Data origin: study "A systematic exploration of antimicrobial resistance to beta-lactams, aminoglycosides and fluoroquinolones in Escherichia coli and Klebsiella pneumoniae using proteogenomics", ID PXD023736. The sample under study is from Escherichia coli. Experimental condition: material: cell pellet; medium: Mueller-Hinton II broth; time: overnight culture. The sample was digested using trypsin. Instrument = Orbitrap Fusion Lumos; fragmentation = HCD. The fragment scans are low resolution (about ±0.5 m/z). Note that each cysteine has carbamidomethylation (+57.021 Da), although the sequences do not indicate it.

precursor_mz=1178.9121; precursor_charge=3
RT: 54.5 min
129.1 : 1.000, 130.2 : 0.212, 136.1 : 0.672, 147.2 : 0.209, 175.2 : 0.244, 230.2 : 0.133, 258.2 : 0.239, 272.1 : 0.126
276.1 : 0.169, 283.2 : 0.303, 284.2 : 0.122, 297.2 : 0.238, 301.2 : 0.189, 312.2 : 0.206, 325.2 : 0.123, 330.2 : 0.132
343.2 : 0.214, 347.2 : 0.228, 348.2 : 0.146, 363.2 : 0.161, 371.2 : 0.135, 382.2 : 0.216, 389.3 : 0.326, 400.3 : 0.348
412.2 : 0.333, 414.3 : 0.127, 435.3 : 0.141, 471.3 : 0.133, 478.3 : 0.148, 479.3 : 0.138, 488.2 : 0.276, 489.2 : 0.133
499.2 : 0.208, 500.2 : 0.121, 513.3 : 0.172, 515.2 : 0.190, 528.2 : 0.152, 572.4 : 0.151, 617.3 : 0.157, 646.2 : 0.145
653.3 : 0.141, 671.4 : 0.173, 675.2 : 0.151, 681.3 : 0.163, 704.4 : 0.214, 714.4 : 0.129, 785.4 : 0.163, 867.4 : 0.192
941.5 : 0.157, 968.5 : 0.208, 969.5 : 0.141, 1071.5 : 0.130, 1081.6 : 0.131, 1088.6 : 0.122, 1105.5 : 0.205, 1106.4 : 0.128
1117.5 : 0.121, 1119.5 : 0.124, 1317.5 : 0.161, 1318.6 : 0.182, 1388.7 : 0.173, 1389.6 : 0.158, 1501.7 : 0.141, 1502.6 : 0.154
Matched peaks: {"147.2": "y1+ +K", "276.1": "y2+ +E", "389.3": "y3+ +L", "488.2": "y4+ +V", "617.3": "y5+ +E", "704.4": "y6+ +S", "867.4": "y7+ +Y", "968.5": "y8+ +T", "1081.6": "y9+ +L", "1501.7": "y12+ +YEQ", "301.2": "b3+ +ATK", "400.3": "b4+ +V", "515.2": "b5+ +D", "572.4": "b6+ +G", "671.4": "b7+ +V", "1105.5": "b11+", "129.1": "y1-H2O+", "371.2": "y3-H2O+", "471.3": "y4-NH3+", "283.2": "b3-H2O+", "382.2": "b4-H2O+", "653.3": "b7-H2O+", "1088.6": "b11-NH3+", "258.2": "y2-H2O+ or b5++", "136.1": "Imm-Y", "969.5": "y8+ isotope", "1106.4": "b11+ isotope"}
Peptide candidates:
#1 ATKVDGVFTADPAKDPTATM[Oxidation]YEQLTYSEVLEK (almost certain)
Modified residues: oxidation on M20
Elemental formula: C156H244N36O55S
Error: +0.6 ppm
Share of listed intensity explained: 52%
Backbone bonds with an ion: 16 of 31
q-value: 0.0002
Observed mass: 3533.714 Da
Order not shown by the fragments: A1-K3, F8-D11, P12-M20, Y21-Q23